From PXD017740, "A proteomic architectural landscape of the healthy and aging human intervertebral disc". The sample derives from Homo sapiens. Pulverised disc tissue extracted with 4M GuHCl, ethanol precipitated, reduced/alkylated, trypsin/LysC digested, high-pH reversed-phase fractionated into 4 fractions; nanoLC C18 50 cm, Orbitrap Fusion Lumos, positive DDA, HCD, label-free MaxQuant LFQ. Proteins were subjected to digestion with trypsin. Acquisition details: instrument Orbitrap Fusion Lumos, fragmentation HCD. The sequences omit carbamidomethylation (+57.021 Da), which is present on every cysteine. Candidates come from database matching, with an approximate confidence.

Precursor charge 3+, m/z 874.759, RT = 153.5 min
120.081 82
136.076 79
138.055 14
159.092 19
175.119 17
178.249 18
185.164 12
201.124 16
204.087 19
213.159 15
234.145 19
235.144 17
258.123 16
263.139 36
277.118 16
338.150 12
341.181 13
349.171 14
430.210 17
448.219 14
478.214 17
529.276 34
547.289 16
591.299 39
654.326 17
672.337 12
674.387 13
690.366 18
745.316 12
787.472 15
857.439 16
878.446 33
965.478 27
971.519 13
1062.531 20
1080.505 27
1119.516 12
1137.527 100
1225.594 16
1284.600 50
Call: VYLQGLIDCYLFGN[+0.9840]SSTVLEDSK
P(correct): 0.99
Calculated monoisotopic mass: 2621.2571 Da
Share of listed intensity explained: 70%
Backbone bonds with an ion: 15 of 22
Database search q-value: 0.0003
Protein match: Serum amyloid A-4 protein (SAA4, P35542)
Residues: 81-103
Species: Homo sapiens
Precursor neutral mass: 2621.255 Da
Annotation: 120.081 -> immonium F, 136.076 -> immonium Y, 185.164 -> internal VL-28, 201.124 -> internal TV, 213.159 -> internal VL, 234.145 -> y(2), 235.144 -> a(2), 263.139 -> b(2), 349.171 -> y(3), 478.214 -> y(4), 591.299 -> y(5), 674.387 -> b(6), 690.366 -> y(6), 787.472 -> b(7), 878.446 -> y(8), 965.478 -> y(9), 1062.531 -> b(9), 1080.505 -> y(10), 1119.516 -> y(11)-18, 1137.527 -> y(11), 1225.594 -> b(10), 1284.600 -> y(12)